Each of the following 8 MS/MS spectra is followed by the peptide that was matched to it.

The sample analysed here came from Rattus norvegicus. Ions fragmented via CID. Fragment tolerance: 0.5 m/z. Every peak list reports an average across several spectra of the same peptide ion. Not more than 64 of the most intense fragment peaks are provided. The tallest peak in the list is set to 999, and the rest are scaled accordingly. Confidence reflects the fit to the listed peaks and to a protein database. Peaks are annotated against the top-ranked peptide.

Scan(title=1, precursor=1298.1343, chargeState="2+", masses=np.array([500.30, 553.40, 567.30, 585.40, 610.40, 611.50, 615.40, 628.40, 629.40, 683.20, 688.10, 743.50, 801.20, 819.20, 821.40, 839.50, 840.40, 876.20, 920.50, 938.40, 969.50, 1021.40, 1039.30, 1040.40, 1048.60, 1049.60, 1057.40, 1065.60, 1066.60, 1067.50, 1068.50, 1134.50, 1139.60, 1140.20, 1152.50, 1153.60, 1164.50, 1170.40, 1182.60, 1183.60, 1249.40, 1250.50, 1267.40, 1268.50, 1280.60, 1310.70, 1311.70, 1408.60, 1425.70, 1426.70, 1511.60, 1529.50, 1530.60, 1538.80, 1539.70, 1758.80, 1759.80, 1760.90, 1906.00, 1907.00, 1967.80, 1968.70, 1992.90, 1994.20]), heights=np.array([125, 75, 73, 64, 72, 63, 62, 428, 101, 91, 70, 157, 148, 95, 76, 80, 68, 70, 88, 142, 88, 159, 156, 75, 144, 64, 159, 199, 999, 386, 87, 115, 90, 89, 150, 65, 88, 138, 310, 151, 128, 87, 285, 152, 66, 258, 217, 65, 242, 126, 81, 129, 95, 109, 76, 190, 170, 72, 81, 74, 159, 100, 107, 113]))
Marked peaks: {"b6-18": 585.40, "y5-18": 610.40, "y5": 628.40, "y5 isotope": 629.40, "y6": 743.50, "b8-18": 819.20, "b9-18": 876.20, "y8": 969.50, "b10-18": 1039.30, "b10-18 isotope": 1040.40, "y9-18": 1048.60, "b10": 1057.40, "y9": 1066.60, "y9 isotope": 1067.50, "y20^2": 1139.60, "b11-18": 1152.50, "b11-18 isotope": 1153.60, "b11": 1170.40, "y11": 1310.70, "y11 isotope": 1311.70, "y12-17": 1408.60, "y12": 1425.70, "y12 isotope": 1426.70, "b14-18": 1511.60, "b14": 1529.50, "b14 isotope": 1530.60, "y13": 1538.80, "y13 isotope": 1539.70, "y15": 1758.80, "y15 isotope": 1759.80, "y16": 1906.00, "y16 isotope": 1907.00, "b18": 1967.80, "b18 isotope": 1968.70, "y17": 1992.90}
Candidate sequences:
1. STEATLSFGYLDPFPPEDRPEVK [98%]
Matched intensity: 63%
Bond coverage: 11 of 22
Protein match: Contactin-1 (Cntn1, Q63198)

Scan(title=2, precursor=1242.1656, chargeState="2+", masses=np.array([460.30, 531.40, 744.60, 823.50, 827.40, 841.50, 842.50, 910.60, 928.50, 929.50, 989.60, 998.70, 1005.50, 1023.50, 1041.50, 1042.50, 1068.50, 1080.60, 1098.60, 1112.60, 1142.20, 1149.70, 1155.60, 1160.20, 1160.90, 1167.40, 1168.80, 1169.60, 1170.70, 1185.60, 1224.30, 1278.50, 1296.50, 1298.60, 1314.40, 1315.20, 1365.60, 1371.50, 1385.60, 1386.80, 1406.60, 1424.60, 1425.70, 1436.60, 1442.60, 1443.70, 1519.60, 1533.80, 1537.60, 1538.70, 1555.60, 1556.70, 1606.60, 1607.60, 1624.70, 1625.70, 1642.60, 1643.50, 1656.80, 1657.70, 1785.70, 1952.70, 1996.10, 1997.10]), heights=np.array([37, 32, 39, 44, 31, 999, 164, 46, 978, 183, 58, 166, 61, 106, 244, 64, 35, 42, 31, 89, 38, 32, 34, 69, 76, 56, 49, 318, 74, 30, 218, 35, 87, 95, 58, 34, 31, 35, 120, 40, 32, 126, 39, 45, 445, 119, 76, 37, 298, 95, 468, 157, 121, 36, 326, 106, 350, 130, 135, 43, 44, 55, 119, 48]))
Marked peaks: {"y4": 460.30, "y5": 531.40, "y8": 744.60, "y9-18": 823.50, "b8": 827.40, "y9": 841.50, "y9 isotope": 842.50, "y10 or b9": 928.50, "y21-18^2": 989.60, "y21^2": 998.70, "b10-18 or y11-18": 1023.50, "y11 or b10": 1041.50, "b11-18": 1080.60, "b11": 1098.60, "y12": 1112.60, "y24^2": 1142.20, "b12-18": 1167.40, "y13": 1169.60, "y13 isotope": 1170.70, "b12": 1185.60, "b13-18": 1296.50, "y14": 1298.60, "b13": 1314.40, "b14": 1371.50, "y15": 1385.60, "b15-18 or y16-18": 1424.60, "y16 or b15": 1442.60, "b16-18": 1537.60, "b16-18 isotope": 1538.70, "y17 or b16": 1555.60, "b17-18": 1624.70, "b17-18 isotope": 1625.70, "b17": 1642.60, "b17 isotope": 1643.50, "y18": 1656.80, "y18 isotope": 1657.70, "y19": 1785.70, "b21": 1952.70, "y21": 1996.10, "y21 isotope": 1997.10}
Candidate sequences:
1. VTASEPLETLGSEGALSPGGVASLLK [99%]
Matched intensity: 80%
Bond coverage: 12 of 25

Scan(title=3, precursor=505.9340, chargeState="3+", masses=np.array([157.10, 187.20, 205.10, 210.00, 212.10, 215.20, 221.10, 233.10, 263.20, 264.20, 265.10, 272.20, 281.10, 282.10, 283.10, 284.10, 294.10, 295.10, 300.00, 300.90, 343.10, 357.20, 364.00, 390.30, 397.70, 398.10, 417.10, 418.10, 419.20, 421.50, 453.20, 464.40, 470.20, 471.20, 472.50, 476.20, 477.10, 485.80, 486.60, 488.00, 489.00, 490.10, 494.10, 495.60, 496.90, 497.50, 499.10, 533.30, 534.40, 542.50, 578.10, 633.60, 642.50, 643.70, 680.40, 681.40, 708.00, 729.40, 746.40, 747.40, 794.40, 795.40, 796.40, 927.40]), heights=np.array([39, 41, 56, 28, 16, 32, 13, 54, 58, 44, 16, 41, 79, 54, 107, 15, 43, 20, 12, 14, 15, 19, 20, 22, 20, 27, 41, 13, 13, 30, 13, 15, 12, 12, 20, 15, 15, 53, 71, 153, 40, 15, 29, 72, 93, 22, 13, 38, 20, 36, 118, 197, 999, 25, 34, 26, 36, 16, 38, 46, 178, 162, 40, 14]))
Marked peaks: {"a2": 205.10, "b2": 233.10, "y7^2": 421.50, "y8^2": 485.80, "y9^2": 542.50, "y10^2": 578.10, "y11-18^2": 633.60, "y11^2": 642.50, "y12^2": 708.00, "a7": 794.40}
Candidate sequences:
1. TMEALEFHTVPLK [99%]
Matched intensity: 48%
Bond coverage: 6 of 12
Protein match: Galectin-3-binding protein (Lgals3bp, O70513)

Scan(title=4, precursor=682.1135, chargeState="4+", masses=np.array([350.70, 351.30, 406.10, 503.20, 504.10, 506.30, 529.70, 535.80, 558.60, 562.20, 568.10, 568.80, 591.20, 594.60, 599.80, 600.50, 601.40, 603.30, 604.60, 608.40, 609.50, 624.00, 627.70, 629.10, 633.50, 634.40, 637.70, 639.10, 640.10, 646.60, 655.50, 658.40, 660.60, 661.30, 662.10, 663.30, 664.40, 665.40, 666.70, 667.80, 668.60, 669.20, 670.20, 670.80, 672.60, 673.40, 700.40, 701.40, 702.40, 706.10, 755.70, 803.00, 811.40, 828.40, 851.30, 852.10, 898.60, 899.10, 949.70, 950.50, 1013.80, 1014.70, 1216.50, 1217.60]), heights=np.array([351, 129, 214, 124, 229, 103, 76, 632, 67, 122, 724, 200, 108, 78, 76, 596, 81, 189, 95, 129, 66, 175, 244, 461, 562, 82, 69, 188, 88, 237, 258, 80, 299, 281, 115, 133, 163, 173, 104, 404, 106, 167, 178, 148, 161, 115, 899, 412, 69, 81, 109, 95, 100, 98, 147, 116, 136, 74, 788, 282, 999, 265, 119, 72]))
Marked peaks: {"y6^2": 350.70, "y4": 506.30, "b15^3": 535.80, "b16^3": 568.10, "b17^3": 600.50, "y5": 603.30, "b18^3": 633.50, "y12^2": 658.40, "y6": 700.40, "y6 isotope": 701.40, "b13^2": 706.10, "y14^2": 755.70, "b15^2": 803.00, "y7-17": 811.40, "y7": 828.40, "b18^2": 949.70, "b19^2": 1013.80, "b11": 1216.50, "b11 isotope": 1217.60}
Candidate sequences:
1. TEEQGAPRPLHPPPPPPVQPPPHPR [90%]
Matched intensity: 49%
Bond coverage: 9 of 24

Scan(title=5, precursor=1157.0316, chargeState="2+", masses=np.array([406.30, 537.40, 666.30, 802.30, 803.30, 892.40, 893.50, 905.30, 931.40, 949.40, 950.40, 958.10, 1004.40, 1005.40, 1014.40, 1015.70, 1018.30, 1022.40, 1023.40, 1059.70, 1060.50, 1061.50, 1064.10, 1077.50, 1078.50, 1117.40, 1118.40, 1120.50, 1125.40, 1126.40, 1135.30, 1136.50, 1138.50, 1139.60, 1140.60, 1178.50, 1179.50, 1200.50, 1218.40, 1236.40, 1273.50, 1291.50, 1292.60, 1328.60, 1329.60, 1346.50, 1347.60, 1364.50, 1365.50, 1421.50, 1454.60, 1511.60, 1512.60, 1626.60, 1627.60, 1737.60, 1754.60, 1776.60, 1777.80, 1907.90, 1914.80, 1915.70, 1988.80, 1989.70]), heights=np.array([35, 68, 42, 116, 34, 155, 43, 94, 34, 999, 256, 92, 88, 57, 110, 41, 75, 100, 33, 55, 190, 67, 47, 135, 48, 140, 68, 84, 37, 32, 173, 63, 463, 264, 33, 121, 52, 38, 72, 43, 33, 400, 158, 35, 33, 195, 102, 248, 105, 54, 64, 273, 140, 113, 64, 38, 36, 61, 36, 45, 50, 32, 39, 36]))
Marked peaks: {"y3": 406.30, "y4": 537.40, "y5": 666.30, "b7": 802.30, "b7 isotope": 803.30, "y7": 892.40, "y7 isotope": 893.50, "y8-18": 931.40, "y8": 949.40, "y8 isotope": 950.40, "y16^2": 958.10, "b9-18": 1004.40, "y17^2": 1014.40, "b9": 1022.40, "b9 isotope": 1023.40, "y9-17": 1060.50, "y9-17 isotope": 1061.50, "y18^2": 1064.10, "y9": 1077.50, "y9 isotope": 1078.50, "b10-18": 1117.40, "b10": 1135.30, "b10 isotope": 1136.50, "y10": 1178.50, "y10 isotope": 1179.50, "b11-18": 1218.40, "b11": 1236.40, "y11-18": 1273.50, "y11": 1291.50, "y11 isotope": 1292.60, "b12-18": 1346.50, "b12": 1364.50, "b12 isotope": 1365.50, "b13": 1421.50, "y12": 1454.60, "y13": 1511.60, "y13 isotope": 1512.60, "y14": 1626.60, "y14 isotope": 1627.60, "y15-17": 1737.60, "y15": 1754.60, "b16": 1776.60, "b17": 1907.90, "y16": 1914.80, "y16 isotope": 1915.70, "b18-18": 1988.80}
Candidate sequences:
1. VSVLC(+57.02)QDGYLTQGPEEMVC(+57.02)K [99%]
Matched intensity: 78%
Bond coverage: 15 of 19

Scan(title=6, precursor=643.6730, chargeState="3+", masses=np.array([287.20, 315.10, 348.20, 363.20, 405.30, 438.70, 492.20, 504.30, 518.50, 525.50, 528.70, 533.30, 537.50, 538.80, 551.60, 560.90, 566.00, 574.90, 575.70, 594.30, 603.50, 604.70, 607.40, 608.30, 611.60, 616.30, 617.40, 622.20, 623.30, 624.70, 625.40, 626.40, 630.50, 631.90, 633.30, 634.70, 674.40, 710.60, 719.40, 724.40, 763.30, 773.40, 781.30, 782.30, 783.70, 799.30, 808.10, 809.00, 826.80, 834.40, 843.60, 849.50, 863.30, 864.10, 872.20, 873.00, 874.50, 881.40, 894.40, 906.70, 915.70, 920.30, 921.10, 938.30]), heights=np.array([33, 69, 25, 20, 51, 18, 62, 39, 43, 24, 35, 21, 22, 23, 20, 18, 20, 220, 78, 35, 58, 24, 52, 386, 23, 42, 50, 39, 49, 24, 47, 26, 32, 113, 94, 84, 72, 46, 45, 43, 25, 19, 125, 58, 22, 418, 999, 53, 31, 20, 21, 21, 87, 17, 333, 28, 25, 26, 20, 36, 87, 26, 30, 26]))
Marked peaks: {"b4": 315.10, "y3": 363.20, "y4": 492.20, "b12^2": 574.90, "y5": 623.30, "y6": 724.40, "y7-18": 763.30, "y7": 781.30, "y7 isotope": 782.30, "y15^2": 808.10, "y17-18^2 or y17-17^2": 863.30, "y17^2": 872.20, "y8": 894.40, "y18^2": 915.70}
Candidate sequences:
1. VSGAPLRPGTVLGTMEMGR [99%]
Matched intensity: 46%
Bond coverage: 9 of 18
Protein match: Aflatoxin B1 aldehyde reductase member 2 (Akr7a2, Q8CG45)

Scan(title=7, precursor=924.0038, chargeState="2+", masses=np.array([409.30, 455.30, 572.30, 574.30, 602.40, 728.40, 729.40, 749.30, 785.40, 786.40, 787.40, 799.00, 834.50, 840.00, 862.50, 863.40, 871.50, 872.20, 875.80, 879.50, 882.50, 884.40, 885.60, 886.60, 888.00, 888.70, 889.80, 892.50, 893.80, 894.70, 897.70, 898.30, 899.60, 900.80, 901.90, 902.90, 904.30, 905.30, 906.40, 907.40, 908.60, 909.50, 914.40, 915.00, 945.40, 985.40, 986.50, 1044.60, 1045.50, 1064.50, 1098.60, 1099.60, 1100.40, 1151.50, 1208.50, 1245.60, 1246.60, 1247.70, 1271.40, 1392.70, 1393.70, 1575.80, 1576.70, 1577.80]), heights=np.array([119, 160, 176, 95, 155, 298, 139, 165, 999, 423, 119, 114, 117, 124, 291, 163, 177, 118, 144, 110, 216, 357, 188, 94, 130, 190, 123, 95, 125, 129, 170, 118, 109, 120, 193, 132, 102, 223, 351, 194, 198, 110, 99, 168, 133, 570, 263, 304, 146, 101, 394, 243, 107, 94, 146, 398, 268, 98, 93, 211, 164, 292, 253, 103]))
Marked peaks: {"y3": 409.30, "b4": 455.30, "y4": 572.30, "a5": 574.30, "b5": 602.40, "y6": 728.40, "y6 isotope": 729.40, "b6": 749.30, "y7": 785.40, "y7 isotope": 786.40, "a7": 834.50, "b7": 862.50, "b7 isotope": 863.40, "y8": 884.40, "y8 isotope": 885.60, "precursor-18^2": 915.00, "y9": 985.40, "y9 isotope": 986.50, "b9-18": 1044.60, "b9-18 isotope": 1045.50, "y10": 1098.60, "y10 isotope": 1099.60, "y11": 1245.60, "y11 isotope": 1246.60, "y12": 1392.70, "y12 isotope": 1393.70, "b14": 1575.80, "b14 isotope": 1576.70}
Candidate sequences:
1. PPFLFFLTVGGVYHPR [99%]
Matched intensity: 60%
Bond coverage: 10 of 15

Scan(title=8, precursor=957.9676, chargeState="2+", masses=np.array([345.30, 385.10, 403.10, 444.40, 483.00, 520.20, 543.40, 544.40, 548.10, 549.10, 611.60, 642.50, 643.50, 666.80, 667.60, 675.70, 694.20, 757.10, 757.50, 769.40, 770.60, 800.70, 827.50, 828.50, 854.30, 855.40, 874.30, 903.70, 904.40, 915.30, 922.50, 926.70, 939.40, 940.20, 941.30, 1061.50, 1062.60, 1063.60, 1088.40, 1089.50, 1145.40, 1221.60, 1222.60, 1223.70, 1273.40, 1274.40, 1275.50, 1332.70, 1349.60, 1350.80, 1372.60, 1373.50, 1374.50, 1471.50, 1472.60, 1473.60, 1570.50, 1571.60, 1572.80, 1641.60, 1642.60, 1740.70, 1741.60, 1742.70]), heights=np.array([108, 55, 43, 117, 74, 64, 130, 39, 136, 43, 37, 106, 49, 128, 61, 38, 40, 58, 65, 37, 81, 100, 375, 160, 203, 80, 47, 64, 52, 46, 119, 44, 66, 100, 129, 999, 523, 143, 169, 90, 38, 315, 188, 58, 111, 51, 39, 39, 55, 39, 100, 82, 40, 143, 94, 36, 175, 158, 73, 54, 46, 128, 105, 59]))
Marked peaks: {"y3": 345.30, "b4-18": 385.10, "b4": 403.10, "y4": 444.40, "y9^2": 483.00, "y5": 543.40, "y5 isotope": 544.40, "b5-18": 548.10, "y11^2": 611.60, "y6": 642.50, "y6 isotope": 643.50, "b6": 694.20, "y13^2": 757.10, "y7": 770.60, "y14^2": 800.70, "y8": 827.50, "y8 isotope": 828.50, "b7": 854.30, "b7 isotope": 855.40, "y10": 1061.50, "y10 isotope": 1062.60, "b9": 1088.40, "b9 isotope": 1089.50, "b10": 1145.40, "y11": 1221.60, "y11 isotope": 1222.60, "b11": 1273.40, "b11 isotope": 1274.40, "y12-17": 1332.70, "y12": 1349.60, "b12": 1372.60, "b12 isotope": 1373.50, "b13": 1471.50, "b13 isotope": 1472.60, "b14": 1570.50, "b14 isotope": 1571.60, "b15": 1641.60, "b15 isotope": 1642.60, "b16": 1740.70, "b16 isotope": 1741.60}
Candidate sequences:
1. Q(-17.03)GFSYQC(+57.02)PHGQVVVAVR [99%]
Matched intensity: 78%
Bond coverage: 14 of 16